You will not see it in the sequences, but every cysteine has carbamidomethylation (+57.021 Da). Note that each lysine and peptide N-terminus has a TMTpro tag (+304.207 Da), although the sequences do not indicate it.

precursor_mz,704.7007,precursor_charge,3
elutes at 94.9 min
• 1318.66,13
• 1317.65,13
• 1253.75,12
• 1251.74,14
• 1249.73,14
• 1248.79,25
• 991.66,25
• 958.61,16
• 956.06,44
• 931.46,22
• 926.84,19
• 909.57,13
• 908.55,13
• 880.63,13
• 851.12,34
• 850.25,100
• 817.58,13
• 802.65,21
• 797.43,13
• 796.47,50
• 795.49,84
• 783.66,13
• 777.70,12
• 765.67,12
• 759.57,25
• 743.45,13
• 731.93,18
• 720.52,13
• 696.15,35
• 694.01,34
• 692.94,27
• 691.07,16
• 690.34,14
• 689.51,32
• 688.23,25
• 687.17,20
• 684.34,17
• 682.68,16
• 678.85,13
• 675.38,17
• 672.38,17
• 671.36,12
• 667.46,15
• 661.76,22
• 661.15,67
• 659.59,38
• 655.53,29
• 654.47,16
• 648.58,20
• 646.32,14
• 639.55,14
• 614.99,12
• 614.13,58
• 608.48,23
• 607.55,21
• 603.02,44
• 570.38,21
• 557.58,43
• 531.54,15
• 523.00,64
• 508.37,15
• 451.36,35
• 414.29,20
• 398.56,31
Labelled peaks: 414.29 = y4, 570.38 = y5, 795.49 = y7, 398.56 = y7^2, 908.55 = y8, 648.58 = y11^2, 654.47 = b3, 817.58 = b4, 931.46 = b5, 603.02 = b7^2, 1317.65 = b8, 659.59 = b8^2, 850.25 = b11^2, 796.47 = y7 13C, 1318.66 = b8 13C
Interpretation: DAYYNLCLPQRPNAL (confident, 98%)
Chemical formula: C88[13C]7H147N23[15N]2O27S; Cleavages seen: 7 of 14; Protein match: Ufm1-specific protease 2 (Ufsp2, Q5XIB4); Protein positions: 447-461; Residues the ladder does not order: D1-Y3, L6-C7, P9-Q10, P12-L15

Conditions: Origin (species): Rattus norvegicus. Sample details: material: neurointermediate lobe of pituitary; strain: Sprague Dawley; fraction: 12. Protease used: trypsin. MS/MS on Orbitrap Fusion Lumos, fragmentation by CID. Fragment masses are of low resolution, good to about 0.5 m/z.